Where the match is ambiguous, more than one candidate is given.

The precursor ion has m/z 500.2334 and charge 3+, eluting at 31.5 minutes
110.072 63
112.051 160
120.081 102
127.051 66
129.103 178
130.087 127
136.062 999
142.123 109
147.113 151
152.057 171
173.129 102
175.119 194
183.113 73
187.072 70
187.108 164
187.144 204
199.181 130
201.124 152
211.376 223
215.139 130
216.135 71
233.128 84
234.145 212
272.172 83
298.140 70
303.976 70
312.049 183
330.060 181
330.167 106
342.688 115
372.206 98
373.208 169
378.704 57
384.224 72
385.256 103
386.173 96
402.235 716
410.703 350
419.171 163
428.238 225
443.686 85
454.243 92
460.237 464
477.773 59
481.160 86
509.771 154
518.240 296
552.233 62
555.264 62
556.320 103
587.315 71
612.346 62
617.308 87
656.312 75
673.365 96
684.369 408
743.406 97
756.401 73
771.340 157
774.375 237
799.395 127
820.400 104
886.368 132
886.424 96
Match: LTDC[+47.9847]VVM[+15.9949]RDPASK, 0.90
Chemical formula: C59H103N17O24S2
Error: -1.3 ppm
Bond coverage: 9 of 12
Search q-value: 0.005
Organism: Mus musculus
Neutral mass: 1497.678 Da
Order not shown by the fragments: L1-T2, R8-D9, P10-A11
Annotated peaks:
147.113: y1
234.145: y2
402.235: y4
673.365: y6
820.400: y7
410.703: y7²⁺
460.237: y8²⁺
509.771: y9²⁺
215.139: b2
330.167: b3
481.160: b4
129.103: y1-H2O
130.087: y1-NH3
216.135: y2-H2O
384.224: y4-H2O
756.401: y7-CH4SO
378.704: y7-CH4SO²⁺
428.238: y8-CH4SO²⁺
477.773: y9-CH4SO²⁺
187.144: a2
419.171: M[+15.9949]RD internal
518.240: VM[+15.9949]RD internal

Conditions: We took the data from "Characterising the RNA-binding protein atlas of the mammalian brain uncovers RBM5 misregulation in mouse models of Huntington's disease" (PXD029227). The specimen is from Mus musculus. The sample: material: brain hemisphere dissociated cells; genotype: wild type (R6/2 littermate); treatment: UV cross-linked (254 nm); extract: oligo(dT) pull-down of RNA-bound peptides; method: Q Exactive HF, C18 nanoLC, DDA. Protease: trypsin. Fragmentation was done with HCD.